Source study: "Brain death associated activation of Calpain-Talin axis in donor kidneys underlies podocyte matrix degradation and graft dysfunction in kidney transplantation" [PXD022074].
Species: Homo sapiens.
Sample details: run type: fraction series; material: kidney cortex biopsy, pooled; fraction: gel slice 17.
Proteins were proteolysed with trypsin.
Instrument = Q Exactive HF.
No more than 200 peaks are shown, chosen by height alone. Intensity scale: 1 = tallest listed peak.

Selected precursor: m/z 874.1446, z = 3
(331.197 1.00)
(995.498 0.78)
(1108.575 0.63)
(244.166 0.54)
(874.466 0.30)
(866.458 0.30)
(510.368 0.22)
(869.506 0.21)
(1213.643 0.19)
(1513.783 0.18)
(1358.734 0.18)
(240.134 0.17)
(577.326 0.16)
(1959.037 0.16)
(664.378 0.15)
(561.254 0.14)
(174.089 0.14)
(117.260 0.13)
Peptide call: [Acetyl]-IKLIDMLSEAGLSVIETTSFVSPK
Confidence: 35%
Precursor neutral mass: 2619.412 Da
Explained peaks: {"244.166": "y2", "331.197": "y3", "510.368": "b4", "577.326": "y5", "664.378": "y6", "866.458": "y8", "869.506": "b7", "995.498": "y9", "1108.575": "y10", "1213.643": "b11"}